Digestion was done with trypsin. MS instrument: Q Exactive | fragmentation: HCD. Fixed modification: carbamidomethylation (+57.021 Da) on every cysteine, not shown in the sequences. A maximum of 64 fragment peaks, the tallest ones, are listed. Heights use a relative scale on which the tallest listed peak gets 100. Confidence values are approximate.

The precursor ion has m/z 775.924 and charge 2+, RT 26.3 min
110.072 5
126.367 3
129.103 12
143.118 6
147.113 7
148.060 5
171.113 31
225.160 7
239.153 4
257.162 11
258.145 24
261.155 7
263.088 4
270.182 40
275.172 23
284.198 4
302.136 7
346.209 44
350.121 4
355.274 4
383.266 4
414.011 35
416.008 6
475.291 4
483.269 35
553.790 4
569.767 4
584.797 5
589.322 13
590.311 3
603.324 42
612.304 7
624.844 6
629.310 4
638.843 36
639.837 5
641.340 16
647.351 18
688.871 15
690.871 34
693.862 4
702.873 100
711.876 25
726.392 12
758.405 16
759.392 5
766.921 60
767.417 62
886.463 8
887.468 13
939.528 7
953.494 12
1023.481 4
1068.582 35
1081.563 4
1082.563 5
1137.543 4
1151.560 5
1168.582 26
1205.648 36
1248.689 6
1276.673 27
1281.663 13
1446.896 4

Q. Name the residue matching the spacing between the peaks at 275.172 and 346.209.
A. Spacing 71.037 -> alanine (A), residue mass 71.037.

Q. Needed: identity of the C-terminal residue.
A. K = lysine.

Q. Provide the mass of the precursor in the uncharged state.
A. A neutral mass of 1549.833 Da follows from (m/z − 1.00728) × 2.

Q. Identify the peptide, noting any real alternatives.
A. VAVLSQNRAEHAQK (very strong, 99%)

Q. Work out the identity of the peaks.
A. {"y1": 147.11, "y2": 275.17, "y3": 346.21, "y4": 483.27, "y8": 953.49, "y10": 1168.58, "y10^2": 584.80, "y11": 1281.66, "y11^2": 641.34, "y12^2": 690.87, "y13^2": 726.39, "b2": 171.11, "b3": 270.18, "b4": 383.27, "b10": 1068.58, "b11": 1205.65, "b11^2": 603.32, "b12": 1276.67, "b12^2": 638.84, "b13^2": 702.87, "y1-H2O": 129.10, "y2-H2O": 257.16, "y2-NH3": 258.15, "y10-NH3": 1151.56, "b13-H2O^2": 693.86, "a2": 143.12, "a4": 355.27, "a12": 1248.69, "p-H2O^2": 766.92, "p-NH3^2": 767.42, "internal AVL": 284.20, "imm. H": 110.07}